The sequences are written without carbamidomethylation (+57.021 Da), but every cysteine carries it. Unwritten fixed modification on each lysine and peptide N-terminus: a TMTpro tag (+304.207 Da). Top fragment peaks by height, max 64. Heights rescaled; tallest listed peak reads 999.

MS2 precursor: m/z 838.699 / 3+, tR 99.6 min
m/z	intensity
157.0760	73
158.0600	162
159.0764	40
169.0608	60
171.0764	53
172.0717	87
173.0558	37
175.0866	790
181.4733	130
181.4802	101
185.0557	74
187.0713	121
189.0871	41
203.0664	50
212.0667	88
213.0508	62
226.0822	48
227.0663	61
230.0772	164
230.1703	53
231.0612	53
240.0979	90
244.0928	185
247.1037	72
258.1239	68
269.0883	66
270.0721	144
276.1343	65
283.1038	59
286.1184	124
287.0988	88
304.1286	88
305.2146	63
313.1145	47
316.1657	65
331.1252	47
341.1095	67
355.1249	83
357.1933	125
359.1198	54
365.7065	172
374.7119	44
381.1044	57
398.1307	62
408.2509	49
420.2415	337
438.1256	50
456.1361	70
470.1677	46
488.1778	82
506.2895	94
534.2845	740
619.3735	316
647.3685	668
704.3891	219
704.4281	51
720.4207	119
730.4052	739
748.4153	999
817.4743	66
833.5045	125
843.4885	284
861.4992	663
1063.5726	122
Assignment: DNLTLW[+15.9949]TSDQQDDDGGEGNN (40%)
Fragment ions: 159.0764 [int(GE-CO)], 169.0608 [int(GE-H2O)], 171.0764 [int(TS-H2O)], 172.0717 [int(GN)], 173.0558 [int(DG)], 185.0557 [int(SD-H2O)], 187.0713 [int(GE)], 189.0871 [int(TS)], 203.0664 [int(SD)], 230.0772 [y2-NH3], 231.0612 [int(DD)], 244.0928 [int(DQ)], 247.1037 [y2], 287.0988 [y3-NH3], 304.1286 [y3], 305.2146 [tag ion], 313.1145 [int(SDQ-H2O)], 316.1657 [int(LW[+15.9949])], 331.1252 [int(SDQ)], 359.1198 [int(QDD)], 420.2415 [b1], 506.2895 [a2], 534.2845 [b2], 619.3735 [a3], 647.3685 [b3], 720.4207 [a4], 730.4052 [b4-H2O], 748.4153 [b4], 833.5045 [a5], 843.4885 [b5-H2O], 861.4992 [b5], 1063.5726 [b6]

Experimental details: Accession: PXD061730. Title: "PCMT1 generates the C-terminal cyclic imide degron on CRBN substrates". Organisms in this study: Homo sapiens and Mus musculus. Urea lysis, reduction and alkylation, methanol-chloroform precipitation, Lys-C/trypsin digestion, TMTpro 16-plex labelling, high-pH reverse-phase fractionation into 20 pooled fractions, LC-MS/MS on an Orbitrap Eclipse. The sample: run type: fraction series; material: hippocampus; tmt channels: wild type and Crbn knockout mice (4 each); fraction: 10. Digested with trypsin. These are HCD spectra acquired on Orbitrap Eclipse.